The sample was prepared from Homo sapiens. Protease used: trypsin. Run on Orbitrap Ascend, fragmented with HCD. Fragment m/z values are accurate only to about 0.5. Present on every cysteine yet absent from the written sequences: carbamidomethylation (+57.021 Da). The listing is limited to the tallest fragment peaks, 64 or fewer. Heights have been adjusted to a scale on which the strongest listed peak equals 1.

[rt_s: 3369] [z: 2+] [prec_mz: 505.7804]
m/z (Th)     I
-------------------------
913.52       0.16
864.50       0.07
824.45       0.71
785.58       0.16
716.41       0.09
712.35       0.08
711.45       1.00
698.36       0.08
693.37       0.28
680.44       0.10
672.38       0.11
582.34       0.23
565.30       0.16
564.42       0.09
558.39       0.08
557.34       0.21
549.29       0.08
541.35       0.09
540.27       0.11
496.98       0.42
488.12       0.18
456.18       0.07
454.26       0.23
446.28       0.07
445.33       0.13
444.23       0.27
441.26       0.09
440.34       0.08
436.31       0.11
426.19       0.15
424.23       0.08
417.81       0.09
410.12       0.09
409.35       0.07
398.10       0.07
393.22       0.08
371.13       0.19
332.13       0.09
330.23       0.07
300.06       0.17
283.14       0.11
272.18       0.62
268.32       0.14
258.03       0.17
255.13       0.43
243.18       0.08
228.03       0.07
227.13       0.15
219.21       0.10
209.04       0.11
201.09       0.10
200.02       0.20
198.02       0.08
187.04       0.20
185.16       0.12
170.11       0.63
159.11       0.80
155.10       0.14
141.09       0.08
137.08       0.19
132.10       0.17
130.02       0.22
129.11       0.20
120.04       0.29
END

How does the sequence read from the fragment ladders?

A precursor at m/z 505.7804 with charge 2+ means a neutral mass of 1009.546 Da.

y series | from C-terminus | start H2O + H+ (19.018):
y 155.10: +136.08 = an unresolved gap
y 268.32: +113.22 = L/I
y 454.26: +185.94 = W
y 582.34: +128.08 = K/Q
y 711.45: +129.11 = E
y 824.45: +113.00 = L/I
From the last y ion up to MH+: 186.10 = W

Starting from a proton (1.007), the b series reads from the N-terminus:
b2 300.06: +299.05 = a gap that may be L/I + W (this step gives no order)
b4 557.34: +257.28 = a gap that may be A + W, or C(+57.02) + P, or E + K/Q, or R + T (this step gives no order)
From the last b ion to the whole peptide (MH+ - H2O): 435.20 = an unresolved gap

From these steps alone: WLE(K/Q)WL[136.08]. Mass does not tell L from I, so L stands for either.

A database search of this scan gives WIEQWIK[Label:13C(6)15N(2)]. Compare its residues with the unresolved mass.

136.08 Da is K[Label:13C(6)15N(2)], whose residues add up to 136.109.
Peptide mass: 1009.548 Da (calculated).

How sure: 0.99
Assignments:
ion	m/z
y1	155.10
y2	268.32
y3	454.26
y4	582.34
y5	711.45
y6	824.45
b2	300.06
b4	557.34
y1-H2O	137.08
y3-H2O	436.31
y4-NH3	565.30
y5-H2O	693.37
b4-NH3	540.27
a2	272.18
precursor-H2O++	496.98
b4 isotope	558.39
y5 isotope	712.35